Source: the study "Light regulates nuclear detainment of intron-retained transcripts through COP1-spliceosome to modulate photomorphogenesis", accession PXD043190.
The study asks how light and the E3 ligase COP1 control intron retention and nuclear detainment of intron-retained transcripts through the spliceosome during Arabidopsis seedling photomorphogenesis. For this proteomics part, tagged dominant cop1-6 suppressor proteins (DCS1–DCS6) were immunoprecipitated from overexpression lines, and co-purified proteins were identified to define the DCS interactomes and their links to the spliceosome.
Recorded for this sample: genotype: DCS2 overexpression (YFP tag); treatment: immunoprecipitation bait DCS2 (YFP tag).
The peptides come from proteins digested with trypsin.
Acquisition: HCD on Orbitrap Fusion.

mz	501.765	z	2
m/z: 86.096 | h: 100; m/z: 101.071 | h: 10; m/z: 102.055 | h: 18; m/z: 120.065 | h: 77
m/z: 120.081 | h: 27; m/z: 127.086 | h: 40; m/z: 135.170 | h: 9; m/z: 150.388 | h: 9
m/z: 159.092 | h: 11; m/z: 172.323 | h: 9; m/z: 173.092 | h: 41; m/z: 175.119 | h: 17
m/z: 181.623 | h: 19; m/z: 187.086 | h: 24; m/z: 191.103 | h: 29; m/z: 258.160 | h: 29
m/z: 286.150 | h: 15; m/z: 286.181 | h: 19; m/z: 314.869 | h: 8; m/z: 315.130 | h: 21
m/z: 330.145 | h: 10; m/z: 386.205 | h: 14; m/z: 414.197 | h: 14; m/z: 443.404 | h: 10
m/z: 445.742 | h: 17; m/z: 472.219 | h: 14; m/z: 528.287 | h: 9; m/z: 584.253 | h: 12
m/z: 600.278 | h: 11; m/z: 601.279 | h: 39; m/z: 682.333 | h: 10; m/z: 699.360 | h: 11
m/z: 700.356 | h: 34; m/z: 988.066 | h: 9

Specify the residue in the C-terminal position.
T, threonine.

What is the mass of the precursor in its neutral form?
Subtract 1.00728 from the m/z and multiply the result by 2: 1001.515 Da.

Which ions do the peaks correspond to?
{"86.10": "immonium L/I", "101.07": "immonium Q", "102.06": "y1-H2O", "120.07": "y1", "159.09": "immonium W", "173.09": "y2-H2O", "191.10": "y2", "258.16": "a2", "286.15": "b2", "286.18": "y3-H2O", "315.13": "internal ADQ", "414.20": "internal ADQV", "472.22": "b4", "600.28": "b5", "700.36": "y7-NH3"}

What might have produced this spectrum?
  VWADQVLAT	0.99